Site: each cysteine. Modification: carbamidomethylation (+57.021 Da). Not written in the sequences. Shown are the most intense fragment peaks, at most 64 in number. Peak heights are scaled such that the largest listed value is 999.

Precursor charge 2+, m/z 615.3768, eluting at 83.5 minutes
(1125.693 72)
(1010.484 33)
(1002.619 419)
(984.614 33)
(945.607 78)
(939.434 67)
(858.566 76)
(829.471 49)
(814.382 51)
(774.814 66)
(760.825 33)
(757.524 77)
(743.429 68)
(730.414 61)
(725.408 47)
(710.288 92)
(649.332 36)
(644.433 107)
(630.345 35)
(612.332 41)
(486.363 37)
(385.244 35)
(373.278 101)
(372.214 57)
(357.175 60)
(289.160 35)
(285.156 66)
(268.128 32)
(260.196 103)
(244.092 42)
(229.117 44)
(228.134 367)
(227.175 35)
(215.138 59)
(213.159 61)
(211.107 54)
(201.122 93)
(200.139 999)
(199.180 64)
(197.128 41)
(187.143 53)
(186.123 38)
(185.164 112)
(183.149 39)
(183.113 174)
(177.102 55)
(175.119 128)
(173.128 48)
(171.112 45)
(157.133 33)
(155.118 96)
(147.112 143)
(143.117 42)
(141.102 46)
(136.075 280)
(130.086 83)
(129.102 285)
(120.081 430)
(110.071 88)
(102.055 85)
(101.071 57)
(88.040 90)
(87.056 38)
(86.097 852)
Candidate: NLGSTLSALLLK
How sure: very strong, 99%
Mods: none | Formula: C55H100N14O17 | Calculated mass: 1228.7391 Da | Intensity explained: 63% | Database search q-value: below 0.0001 | Protein match: Uncharacterized protein (A0A7M7GG89) | Neutral mass: 1228.739 Da
Assignments: imm L/I 86.097, a1 87.056, y1-H2O 129.102, y1-NH3 130.086, LG-CO internal 143.117, y1 147.112, LG internal 171.112, LS-CO internal 173.128, LS-H2O internal 183.113, TL-CO internal 187.143, TL-H2O internal 197.128, LL-CO internal 199.180, a2 200.139, LS internal 201.122, b2-NH3 211.107, TL internal 215.138, LL internal 227.175, b2 228.134, y2 260.196, b3-NH3 268.128, b3 285.156, y3 373.278, LSAL internal 385.244, y4 486.363, y6 644.433, y7 757.524, y8 858.566, y10-H2O 984.614, y10 1002.619

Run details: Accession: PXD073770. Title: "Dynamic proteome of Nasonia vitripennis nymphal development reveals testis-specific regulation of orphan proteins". The sample was taken from Nasonia vitripennis. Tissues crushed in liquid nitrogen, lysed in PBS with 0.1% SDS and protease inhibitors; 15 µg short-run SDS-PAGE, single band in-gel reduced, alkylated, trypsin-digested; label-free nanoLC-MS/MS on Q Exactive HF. The protease here was trypsin. Data were collected on Q Exactive HF.